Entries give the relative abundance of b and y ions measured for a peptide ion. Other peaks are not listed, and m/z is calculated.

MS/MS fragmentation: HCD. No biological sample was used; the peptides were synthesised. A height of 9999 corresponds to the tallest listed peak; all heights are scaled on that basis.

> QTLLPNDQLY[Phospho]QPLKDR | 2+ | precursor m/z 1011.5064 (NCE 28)
* 175.119  1300 [y1]
* 230.114  2199 [b2]
* 290.146  1100 [y2]
* 343.198  3601 [b3]
* 418.241  800 [y3]
* 456.282  1600 [b4]
* 620.808  100 [y9++]
* 628.378  2600 [y5]
* 678.321  100 [y10++]
* 756.436  1200 [y6]
* 783.869  9999 [y12++]
* 840.411  2300 [y13++]
* 896.953  500 [y14++]
* 999.466  1500 [y7]
* 1112.550  1100 [y8]
* 1240.609  500 [y9]
* 1355.635  600 [y10]
* 1566.731  6098 [y12]

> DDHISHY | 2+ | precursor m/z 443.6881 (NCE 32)
* 182.081  8500 [y1]
* 231.061  500 [b2]
* 319.140  5297 [y2]
* 328.661  7001 [y5++]
* 353.151  1300 [b6++]
* 368.120  9999 [b3]
* 386.175  2099 [y6++]
* 406.172  4899 [y3]
* 481.204  3300 [b4]
* 519.256  3200 [y4]
* 568.236  4299 [b5]
* 656.315  1000 [y5]
* 705.295  700 [b6]

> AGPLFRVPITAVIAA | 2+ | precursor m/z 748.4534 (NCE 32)
* 161.092  800 [y2]
* 226.119  300 [b3]
* 274.176  700 [y3]
* 339.203  300 [b4]
* 371.224  100 [b7++]
* 419.750  800 [b8++]
* 476.292  900 [b9++]
* 486.271  100 [b5]
* 526.816  4099 [b10++]
* 562.335  9999 [b11++]
* 611.869  1800 [b12++]
* 642.372  500 [b6]
* 741.441  1200 [b7]
* 951.577  1000 [b9]
* 1052.625  800 [b10]
* 1123.662  4499 [b11]
* 1222.731  4599 [b12]
* 1335.815  200 [b13]

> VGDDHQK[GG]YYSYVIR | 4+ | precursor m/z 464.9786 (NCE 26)
* 157.097  500 [b2]
* 175.119  1300 [y1]
* 194.139  600 [y3++]
* 262.609  100 [b5++]
* 272.124  100 [b3]
* 275.671  700 [y4++]
* 288.203  5800 [y2]
* 319.187  200 [y5++]
* 326.638  100 [b6++]
* 387.271  9999 [y3]
* 400.719  300 [y6++]
* 407.516  100 [b9+++]
* 436.527  300 [b10+++]
* 447.707  200 [b7++]
* 524.210  300 [b5]
* 529.239  800 [b8++]
* 550.335  6298 [y4]
* 561.599  400 [b13+++]
* 567.606  700 [y12+++]
* 586.613  2400 [y13+++]
* 603.319  200 [y8++]
* 610.770  700 [b9++]
* 637.367  6401 [y5]
* 652.269  300 [b6]
* 654.286  1400 [b10++]
* 735.818  700 [b11++]
* 800.430  2099 [y6]
* 894.406  200 [b7]
* 963.493  400 [y7]
* 1057.470  200 [b8]

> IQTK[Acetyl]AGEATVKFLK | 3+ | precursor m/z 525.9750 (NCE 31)
* 147.113  2199 [y1]
* 242.150  5000 [b2]
* 260.197  600 [y2]
* 343.198  1999 [b3]
* 368.242  500 [y6++]
* 403.760  1500 [y7++]
* 407.265  1999 [y3]
* 496.792  2099 [y9++]
* 513.303  500 [b4]
* 532.311  2900 [y10++]
* 535.360  1999 [y4]
* 617.364  3899 [y11++]
* 634.429  1700 [y5]
* 667.888  9999 [y12++]
* 731.917  2400 [y13++]
* 735.476  2400 [y6]
* 806.513  3000 [y7]
* 935.556  600 [y8]
* 992.578  4799 [y9]
* 1063.615  7699 [y10]

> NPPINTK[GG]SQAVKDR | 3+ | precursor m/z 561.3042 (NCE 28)
* 175.119  400 [y1]
* 212.103  900 [b2]
* 290.146  100 [y2]
* 294.677  100 [y5++]
* 309.156  200 [b3]
* 402.222  200 [y7++]
* 418.241  300 [y3]
* 422.240  200 [b4]
* 523.291  7997 [y8++]
* 536.283  400 [b5]
* 573.815  300 [y9++]
* 588.346  400 [y5]
* 630.836  1300 [y10++]
* 687.378  800 [y11++]
* 716.405  200 [y6]
* 735.905  9999 [y12++]
* 784.431  1600 [y13++]
* 803.437  500 [y7]
* 1146.623  100 [y9]